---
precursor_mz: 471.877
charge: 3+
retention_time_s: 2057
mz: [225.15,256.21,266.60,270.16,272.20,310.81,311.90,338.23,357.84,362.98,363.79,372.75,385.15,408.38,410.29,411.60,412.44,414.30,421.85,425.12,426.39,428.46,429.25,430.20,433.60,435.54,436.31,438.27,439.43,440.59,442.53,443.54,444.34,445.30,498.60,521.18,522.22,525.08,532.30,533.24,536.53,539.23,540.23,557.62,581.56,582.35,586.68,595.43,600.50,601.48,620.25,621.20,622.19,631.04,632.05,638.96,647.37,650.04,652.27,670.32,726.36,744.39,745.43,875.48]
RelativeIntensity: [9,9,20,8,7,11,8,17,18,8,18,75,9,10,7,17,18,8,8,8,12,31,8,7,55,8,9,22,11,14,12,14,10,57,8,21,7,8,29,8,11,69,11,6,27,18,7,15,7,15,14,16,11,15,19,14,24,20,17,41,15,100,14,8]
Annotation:
y2: 338.23
y4: 532.30
y5: 647.37
y6: 744.39
y6^2+: 372.75
y7: 875.48
y7^2+: 438.27
y9^2+: 595.43
y10^2+: 638.96
b2: 225.15
b4^2+: 270.16
b5: 670.32
b10^2+: 620.25
b5-18: 652.27
y4 iso1: 533.24
y6 iso1: 745.43
Call: HSWQMPN[+0.9840]GHYR
Chance of being right: 0.98
Other candidates: none in contention
Modified residues: deamidation on N7; Intensity explained: 36%; Bonds covered: 8 of 10; Measured neutral mass: 1412.609 Da

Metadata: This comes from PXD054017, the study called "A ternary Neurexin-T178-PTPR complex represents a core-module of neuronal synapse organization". Species in the dataset: Mus musculus and Rattus norvegicus. Conditions of this sample: material: brain membrane fraction; treatment: affinity purification with anti-CAC1E; method: Orbitrap Elite, CID top10. Protein digestion was performed with trypsin. Peptides were fragmented with CID. MS2 resolution: low (0.5 m/z tolerance).